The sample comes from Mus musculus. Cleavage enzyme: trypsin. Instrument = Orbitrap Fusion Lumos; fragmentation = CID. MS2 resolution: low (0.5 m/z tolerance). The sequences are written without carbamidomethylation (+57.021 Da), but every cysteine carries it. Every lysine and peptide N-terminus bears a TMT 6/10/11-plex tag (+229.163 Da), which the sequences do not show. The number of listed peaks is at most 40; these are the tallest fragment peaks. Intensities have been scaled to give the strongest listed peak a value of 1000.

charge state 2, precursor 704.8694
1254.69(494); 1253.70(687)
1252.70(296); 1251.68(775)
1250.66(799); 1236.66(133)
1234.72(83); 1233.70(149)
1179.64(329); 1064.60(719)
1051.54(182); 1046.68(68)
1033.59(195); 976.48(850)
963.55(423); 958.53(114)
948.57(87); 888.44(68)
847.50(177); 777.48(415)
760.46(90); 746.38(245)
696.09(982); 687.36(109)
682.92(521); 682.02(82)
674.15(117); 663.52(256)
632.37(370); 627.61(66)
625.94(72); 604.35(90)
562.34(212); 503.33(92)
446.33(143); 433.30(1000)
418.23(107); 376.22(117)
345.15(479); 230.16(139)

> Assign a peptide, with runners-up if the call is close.
DTGENTEGK
Estimated confidence: almost certain, 99%

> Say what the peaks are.
433.30 (y2) | 696.09 (p-H2O^2+) | 976.48 (b7) | 1064.60 (y8) | 345.15 (b1) | 963.55 (y7) | 777.48 (y5) | 632.37 (b4) | 663.52 (y4) | 746.38 (b5) | 562.34 (y3) | 1033.59 (b8) | 847.50 (b6) | 446.33 (b2) | 376.22 (y1) | 958.53 (b7-H2O) | 418.23 (a2) | 503.33 (b3) | 604.35 (a4) | 760.46 (y5-NH3) | 888.44 (y6-H2O) | 1046.68 (y8-H2O)

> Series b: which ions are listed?
b1, b2, b3, b4, b5, b6, b7 and b8.

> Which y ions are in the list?
y1, y2, y3, y4, y5, y7 and y8.

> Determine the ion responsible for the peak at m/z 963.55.
The annotation at m/z 963.55 is y7, which stands for the last 7 residues (GENTEGK), charge 1+.

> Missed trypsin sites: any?
No site was missed.